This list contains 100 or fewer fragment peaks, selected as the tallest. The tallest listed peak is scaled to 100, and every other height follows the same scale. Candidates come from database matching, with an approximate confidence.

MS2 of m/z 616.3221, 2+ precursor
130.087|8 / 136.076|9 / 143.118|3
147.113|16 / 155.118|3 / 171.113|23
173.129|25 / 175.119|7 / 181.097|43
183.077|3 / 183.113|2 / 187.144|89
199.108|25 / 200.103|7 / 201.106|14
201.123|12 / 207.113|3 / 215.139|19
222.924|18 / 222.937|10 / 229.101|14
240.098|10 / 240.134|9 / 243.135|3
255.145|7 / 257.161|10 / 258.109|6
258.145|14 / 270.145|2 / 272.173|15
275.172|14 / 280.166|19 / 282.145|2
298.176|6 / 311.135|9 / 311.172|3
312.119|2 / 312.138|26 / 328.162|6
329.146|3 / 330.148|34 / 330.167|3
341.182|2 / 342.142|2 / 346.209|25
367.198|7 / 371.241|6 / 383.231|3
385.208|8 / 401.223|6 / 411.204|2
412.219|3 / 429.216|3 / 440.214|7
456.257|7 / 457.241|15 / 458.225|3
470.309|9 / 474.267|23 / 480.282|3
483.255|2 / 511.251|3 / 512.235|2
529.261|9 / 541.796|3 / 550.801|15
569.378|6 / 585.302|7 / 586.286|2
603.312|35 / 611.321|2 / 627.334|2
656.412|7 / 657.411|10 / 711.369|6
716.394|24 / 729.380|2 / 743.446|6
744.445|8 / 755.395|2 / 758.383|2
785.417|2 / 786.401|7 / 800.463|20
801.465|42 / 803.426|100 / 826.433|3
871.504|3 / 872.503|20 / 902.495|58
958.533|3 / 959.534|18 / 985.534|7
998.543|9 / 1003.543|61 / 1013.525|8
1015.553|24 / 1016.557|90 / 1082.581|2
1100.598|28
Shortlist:
* MPTVSIEQAQK (confident, 99%)
Modified residues: none
Precursor error: +1.5 ppm
Intensity explained: 61%
Bonds covered: 10 of 10
Protein: glutamate synthase (ferredoxin) (KK1_032080, A0A151RUY7)
Taxon: Cajanus cajan
Observed mass: 1230.630 Da
Order not fixed by the main ion series: none
Annotated peaks: {"y(1)-NH3": 130.087, "y(1)": 147.113, "int(PT-CO)": 171.113, "int(TV-CO)": 173.129, "int(PT-H2O)": 181.097, "int(TV-H2O)": 183.113, "int(PT)": 199.108, "int(QA)": 200.103, "a(2)": 201.106, "int(TV)": 201.123, "int(IE-CO)": 215.139, "b(2)": 229.101, "int(EQ-H2O)": 240.098, "int(IE)": 243.135, "y(2)-H2O": 257.161, "int(EQ)": 258.109, "y(2)-NH3": 258.145, "y(2)": 275.172, "int(PTV-H2O)": 280.166, "int(PTV)": 298.176, "int(EQA-H2O)": 311.135, "b(3)-H2O": 312.138, "int(QAQ)": 328.162, "int(EQA)": 329.146, "b(3)": 330.148, "int(SIE)": 330.167, "y(3)": 346.209, "int(PTVS)": 385.208, "a(4)": 401.223, "b(4)-H2O": 411.204, "b(4)": 429.216, "y(4)-H2O": 456.257, "y(4)-NH3": 457.241, "int(SIEQ)": 458.225, "y(4)": 474.267, "y(10)-H2O++": 541.796, "y(10)++": 550.801, "y(5)-H2O": 585.302, "y(5)-NH3": 586.286, "y(5)": 603.312, "b(6)-H2O": 611.321, "int(PTVSIE)": 627.334, "y(6)": 716.394, "b(7)": 758.383, "y(7)-H2O": 785.417, "y(7)-NH3": 786.401, "y(7)": 803.426, "y(8)": 902.495, "y(9)-H2O": 985.534, "y(9)": 1003.543, "y(10)-H2O": 1082.581, "y(10)": 1100.598}

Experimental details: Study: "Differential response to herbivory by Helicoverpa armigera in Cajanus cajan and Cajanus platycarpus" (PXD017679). The sample is from Cajanus cajan. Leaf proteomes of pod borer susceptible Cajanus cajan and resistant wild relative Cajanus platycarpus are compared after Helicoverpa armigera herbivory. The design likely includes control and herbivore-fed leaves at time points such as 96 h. Conditions of this sample: material: leaf. Cleavage enzyme: trypsin. Acquired on Q Exactive HF.